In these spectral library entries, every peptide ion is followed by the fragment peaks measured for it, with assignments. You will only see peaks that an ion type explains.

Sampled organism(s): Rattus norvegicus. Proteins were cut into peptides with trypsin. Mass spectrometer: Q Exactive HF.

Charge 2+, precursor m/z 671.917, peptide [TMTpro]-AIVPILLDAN
(183.15 79) <int. PI-CO>
(187.07 66) <y(2)-NH3>
(199.18 48) <int. IL-CO>
(201.12 13) <int. LD-CO>
(204.10 66) <y(2)>
(211.14 85) <int. PI>
(227.18 38) <int. IL>
(229.12 61) <int. LD>
(300.16 24) <int. LDA>
(319.13 16) <y(3)>
(324.23 61) <int. PIL>
(342.20 68) <int. LLD>
(348.26 18) <a(1)>
(376.25 122) <b(1)>
(461.34 29) <a(2)>
(489.34 304) <b(2)>
(552.34 55) <int. PILLD>
(560.41 37) <a(3)>
(588.40 999) <b(3)>
(685.46 260) <b(4)>
(770.55 64) <a(5)>
(798.54 639) <b(5)>
(883.63 15) <a(6)>
(911.62 144) <b(6)>
Match confidence: confident, 99%

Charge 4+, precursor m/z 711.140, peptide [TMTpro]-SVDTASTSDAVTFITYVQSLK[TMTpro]
(120.08 221) <immonium F>
(136.08 345) <immonium Y>
(161.09 34) <int. ST-CO>
(171.08 118) <int. ST-H2O>
(173.13 48) <int. VT-CO>
(189.09 68) <int. ST>
(197.13 31) <int. IT-H2O>
(201.12 42) <int. VT>
(215.14 31) <int. IT>
(221.13 76) <int. TF-CO>
(228.13 42) <int. VQ>
(237.12 63) <int. TY-CO>
(249.12 95) <int. TF>
(265.12 72) <int. TY>
(274.10 72) <int. SDA>
(286.10 58) <int. TSD-H2O>
(304.11 49) <int. TSD>
(305.21 58) <cleaved tag>
(362.21 62) <int. TFI>
(364.19 36) <int. TYV>
(375.15 36) <int. DTAS>
(391.15 57) <int. STSD>
(392.25 76) <b(1)>
(451.32 999) <y(1)>
(463.26 43) <int. TFIT>
(491.32 147) <b(2)>
(564.40 450) <y(2)>
(606.34 524) <b(3)>
(633.43 41) <y(3)-H2O>
(651.44 732) <y(3)>
(689.38 414) <b(4)-H2O>
(707.39 700) <b(4)>
(750.43 69) <a(5)>
(760.42 317) <b(5)-H2O>
(761.48 175) <y(4)-H2O>
(762.47 235) <y(4)-NH3>
(778.43 984) <b(5)>
(779.50 544) <y(4)>
(847.45 497) <b(6)-H2O>
(860.55 33) <y(5)-H2O>
(865.46 437) <b(6)>
(878.56 264) <y(5)>
(948.50 331) <b(7)-H2O>
(966.51 111) <b(7)>
(1035.53 161) <b(8)-H2O>
(1041.63 135) <y(6)>
(1125.66 32) <y(7)-NH3>
(1142.68 166) <y(7)>
(1150.55 144) <b(9)-H2O>
(1168.57 169) <b(9)>
(1221.59 84) <b(10)-H2O>
(1239.60 208) <b(10)>
(1255.76 42) <y(8)>
(1338.67 107) <b(11)>
(1421.71 120) <b(12)-H2O>
(1439.72 95) <b(12)>
(1568.78 43) <b(13)-H2O>
Match confidence: confident, 99%

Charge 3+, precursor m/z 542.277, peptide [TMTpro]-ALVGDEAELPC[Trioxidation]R
(112.09 11) <immonium R-NH3>
(145.06 32) <int. GD-CO>
(155.05 12) <y(2)-NH3²⁺>
(157.10 11) <int. VG>
(158.09 16) <y(1)-NH3>
(173.06 90) <int. GD>
(173.09 36) <int. EA-CO>
(175.12 611) <y(1)>
(183.08 15) <int. EA-H2O>
(201.09 58) <int. EA>
(217.08 37) <int. DE-CO>
(245.08 78) <int. DE>
(272.12 54) <int. VGD>
(284.09 30) <int. GDE-H2O>
(302.10 49) <int. GDE>
(305.21 37) <cleaved tag>
(316.11 12) <int. DEA>
(326.11 477) <y(2)>
(348.26 38) <a(1)>
(376.25 372) <b(1)>
(406.14 20) <y(3)-NH3>
(423.17 999) <y(3)>
(461.34 66) <a(2)>
(489.34 875) <b(2)>
(536.25 99) <y(4)>
(560.41 42) <a(3)>
(588.40 332) <b(3)>
(645.43 216) <b(4)>
(647.28 12) <y(5)-H2O>
(736.33 12) <y(6)>
(760.45 429) <b(5)>
(861.50 23) <a(6)>
(871.48 11) <b(6)-H2O>
(889.49 121) <b(6)>
(960.53 30) <b(7)>
(1089.57 33) <b(8)>
Match confidence: probable, 90%

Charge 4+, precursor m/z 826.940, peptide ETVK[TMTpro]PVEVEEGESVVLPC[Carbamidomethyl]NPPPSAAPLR
(169.13 54) <int. PV-CO>
(175.12 35) <y(1)>
(197.13 33) <int. PV>
(213.09 33) <b(2)-H2O>
(230.10 75) <int. PC[Carbamidomethyl]-CO>
(258.09 171) <int. PC[Carbamidomethyl]>
(275.08 34) <int. C[Carbamidomethyl]N>
(305.21 117) <cleaved tag>
(312.15 34) <b(3)-H2O>
(326.17 95) <int. PVE>
(372.13 195) <int. PC[Carbamidomethyl]N>
(385.26 44) <y(3)>
(425.24 55) <int. PVEV>
(527.33 28) <y(5)>
(532.38 36) <int. VK[TMTpro]>
(554.28 61) <int. PVEVE>
(614.36 32) <y(6)>
(633.43 50) <int. TVK[TMTpro]>
(683.33 62) <int. PVEVEE>
(711.42 273) <y(7)>
(734.47 27) <a(4)>
(744.46 126) <b(4)-H2O>
(758.48 32) <int. K[TMTpro]PVE>
(762.47 427) <b(4)>
(791.44 32) <y(8)-NH3>
(808.47 635) <y(8)>
(888.50 44) <y(9)-NH3>
(905.52 999) <y(9)>
(940.58 40) <b(6)-H2O>
(958.59 86) <b(6)>
(1002.54 40) <y(10)-NH3>
(1019.56 193) <y(10)>
(1069.62 60) <b(7)-H2O>
(1087.63 122) <b(7)>
(1168.69 54) <b(8)-H2O>
(1179.60 57) <y(11)>
(1186.70 135) <b(8)>
(1259.62 57) <y(12)-NH3>
(1276.65 481) <y(12)>
(1297.73 43) <b(9)-H2O>
(1315.74 130) <b(9)>
(1389.73 65) <y(13)>
(1426.78 32) <b(10)-H2O>
(1444.79 130) <b(10)>
(1501.81 94) <b(11)>
(1612.84 31) <b(12)-H2O>
(1630.85 124) <b(12)>
(1699.87 252) <b(13)-H2O>
(1717.88 110) <b(13)>
(1798.94 86) <b(14)-H2O>
(1816.95 29) <b(14)>
Match confidence: confident, 99%

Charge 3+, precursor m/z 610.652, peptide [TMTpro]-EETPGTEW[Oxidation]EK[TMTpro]
(155.08 111) <int. PG>
(159.08 20) <int. GT>
(159.09 39) <immonium W>
(203.10 27) <int. ET-CO>
(213.09 29) <int. ET-H2O>
(231.10 29) <int. ET>
(238.12 187) <int. TPG-H2O>
(256.13 90) <int. TPG>
(281.68 18) <y(2)-H2O²⁺>
(304.13 20) <int. EW[Oxidation]-CO>
(305.21 113) <cleaved tag>
(314.11 97) <int. EW[Oxidation]-H2O>
(332.12 23) <int. EW[Oxidation]>
(357.18 23) <int. TPGT>
(385.17 48) <int. ETPG>
(406.26 26) <a(1)>
(434.26 164) <b(1)>
(451.32 661) <y(1)>
(535.30 66) <a(2)>
(562.35 104) <y(2)-H2O>
(563.30 442) <b(2)>
(580.36 551) <y(2)>
(587.25 43) <int. PGTEW[Oxidation]>
(636.35 180) <a(3)>
(646.34 185) <b(3)-H2O>
(664.35 999) <b(3)>
(764.43 656) <y(3)-H2O>
(782.44 121) <y(3)>
(800.41 30) <b(5)-H2O>
(818.42 233) <b(5)>
(891.47 51) <a(6)>
(893.47 55) <y(4)-H2O>
(901.46 131) <b(6)-H2O>
(911.48 75) <y(4)>
(919.47 100) <b(6)>
(1020.51 37) <a(7)>
(1030.50 55) <b(7)-H2O>
(1048.51 115) <b(7)>
(1051.53 29) <y(6)-H2O>
(1069.55 28) <y(6)>
(1148.59 36) <y(7)-H2O>
(1166.60 51) <y(7)>
Match confidence: probable, 90%

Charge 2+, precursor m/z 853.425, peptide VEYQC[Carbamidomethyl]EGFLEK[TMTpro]
(120.08 67) <immonium F>
(136.08 640) <immonium Y>
(201.12 229) <a(2)>
(229.12 585) <b(2)>
(262.09 40) <int. C[Carbamidomethyl]E-CO>
(272.07 155) <int. C[Carbamidomethyl]E-H2O>
(289.10 77) <int. QC[Carbamidomethyl]>
(290.08 132) <int. C[Carbamidomethyl]E>
(292.13 416) <int. YQ>
(305.21 170) <cleaved tag>
(347.10 150) <int. C[Carbamidomethyl]EG>
(392.18 145) <b(3)>
(451.32 838) <y(1)>
(452.16 90) <int. YQC[Carbamidomethyl]>
(494.17 59) <int. C[Carbamidomethyl]EGF>
(520.24 57) <b(4)>
(562.35 127) <y(2)-H2O>
(580.36 899) <y(2)>
(581.20 38) <int. EYQC[Carbamidomethyl]>
(675.44 29) <y(3)-H2O>
(680.27 30) <b(5)>
(693.45 985) <y(3)>
(840.52 370) <y(4)>
(879.53 46) <y(5)-H2O>
(897.54 999) <y(5)>
(1008.57 137) <y(6)-H2O>
(1026.58 445) <y(6)>
(1168.60 40) <y(7)-H2O>
(1169.59 37) <y(7)-NH3>
(1186.61 558) <y(7)>
(1296.66 133) <y(8)-H2O>
(1297.64 70) <y(8)-NH3>
(1314.67 39) <y(8)>
Match confidence: confident, 99%